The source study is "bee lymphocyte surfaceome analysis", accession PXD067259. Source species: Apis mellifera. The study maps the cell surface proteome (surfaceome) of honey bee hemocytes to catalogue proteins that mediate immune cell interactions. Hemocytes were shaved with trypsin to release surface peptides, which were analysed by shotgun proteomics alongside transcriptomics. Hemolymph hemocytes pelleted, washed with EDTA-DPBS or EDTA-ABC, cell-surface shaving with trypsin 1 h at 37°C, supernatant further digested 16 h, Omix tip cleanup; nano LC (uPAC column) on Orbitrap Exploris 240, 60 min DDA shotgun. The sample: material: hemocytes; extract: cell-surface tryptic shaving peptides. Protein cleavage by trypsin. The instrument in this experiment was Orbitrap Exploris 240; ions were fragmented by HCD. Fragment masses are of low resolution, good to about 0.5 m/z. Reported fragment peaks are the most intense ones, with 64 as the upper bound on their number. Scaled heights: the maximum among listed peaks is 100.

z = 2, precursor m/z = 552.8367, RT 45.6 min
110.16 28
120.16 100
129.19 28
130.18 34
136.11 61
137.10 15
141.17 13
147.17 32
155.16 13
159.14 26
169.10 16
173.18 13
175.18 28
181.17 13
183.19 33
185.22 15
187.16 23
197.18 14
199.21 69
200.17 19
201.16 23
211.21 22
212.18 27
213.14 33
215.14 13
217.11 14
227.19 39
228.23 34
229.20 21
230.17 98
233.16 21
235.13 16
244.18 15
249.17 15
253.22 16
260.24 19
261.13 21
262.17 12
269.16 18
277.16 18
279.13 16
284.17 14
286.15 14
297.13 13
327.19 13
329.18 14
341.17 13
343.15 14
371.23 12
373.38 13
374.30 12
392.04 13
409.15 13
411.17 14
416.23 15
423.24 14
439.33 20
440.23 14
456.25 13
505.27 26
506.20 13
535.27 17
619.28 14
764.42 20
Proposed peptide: INIDLYIIK
How sure: 0.99
Modified residues: none; Chemical formula: C53H89N11O14; Calculated monoisotopic mass: 1103.6590 Da; Precursor mass error: -0.2 ppm; Intensity explained: 17%; Bonds covered: 5 of 8; Protein match: Neprilysin-1 (100577845, A0A7M7GU97); Residues: 509-517; Species: Apis mellifera; Residues whose order the peaks leave open: I1-I3, L5-Y6
Peaks accounted for: 129.19 = y1-H2O, 136.11 = imm Y, 147.17 = y1, 211.21 = b2-NH3, 260.24 = y2, 341.17 = b3, 373.38 = y3, 439.33 = b4-NH3 or y7(2+), 456.25 = b4, 764.42 = y6